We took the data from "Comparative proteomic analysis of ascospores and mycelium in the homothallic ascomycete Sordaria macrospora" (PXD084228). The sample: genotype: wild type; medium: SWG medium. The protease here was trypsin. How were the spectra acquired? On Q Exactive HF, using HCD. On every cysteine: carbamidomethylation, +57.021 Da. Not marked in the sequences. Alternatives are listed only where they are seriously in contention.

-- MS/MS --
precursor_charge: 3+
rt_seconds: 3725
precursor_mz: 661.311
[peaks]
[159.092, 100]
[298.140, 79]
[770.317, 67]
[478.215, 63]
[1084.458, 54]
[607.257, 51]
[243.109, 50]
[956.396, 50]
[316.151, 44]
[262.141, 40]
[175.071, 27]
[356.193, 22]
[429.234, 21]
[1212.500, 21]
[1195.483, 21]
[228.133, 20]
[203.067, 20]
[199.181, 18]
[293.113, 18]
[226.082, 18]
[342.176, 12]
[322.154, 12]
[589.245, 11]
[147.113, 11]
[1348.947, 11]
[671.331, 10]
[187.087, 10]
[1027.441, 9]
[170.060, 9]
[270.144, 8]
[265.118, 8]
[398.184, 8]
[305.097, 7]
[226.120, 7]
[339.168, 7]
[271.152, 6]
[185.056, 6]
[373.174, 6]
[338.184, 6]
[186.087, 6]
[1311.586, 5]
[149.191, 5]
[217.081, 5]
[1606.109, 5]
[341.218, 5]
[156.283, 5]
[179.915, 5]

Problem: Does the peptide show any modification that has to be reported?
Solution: None to report.

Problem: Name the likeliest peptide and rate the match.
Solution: DSLINQVQGAWYESEDK (0.99)

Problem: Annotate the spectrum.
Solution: 159.092 W immonium, 298.140 b3-H2O, 770.317 y6, 478.215 y4, 1084.458 y9, 607.257 y5, 243.109 NQ internal, 956.396 y7, 316.151 b3, 262.141 y2, 175.071 a2, 356.193 INQ internal, 429.234 b4, 1212.500 y10, 1195.483 y10-NH3, 228.133 IN internal, 203.067 b2, 293.113 YE internal, 342.176 NQV internal, 589.245 y5-H2O, 147.113 y1, 671.331 b6, 187.087 y3-H2O^2, 1027.441 y8, 265.118 YE-CO internal, 185.056 b2-H2O, 373.174 y3-H2O, 186.087 QG internal, 1311.586 y11, 217.081 ES internal, 341.218 LIN internal

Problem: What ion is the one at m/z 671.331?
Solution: The peak at m/z 671.331 belongs to b6, i.e. the first 6 residues (DSLINQ), charge 1+.

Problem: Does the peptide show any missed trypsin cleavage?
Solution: Missed cleavages: none.

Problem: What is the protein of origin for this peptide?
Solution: MSC1 protein (SMACR_07332, A0A8S8ZCX6), residues 100 to 116.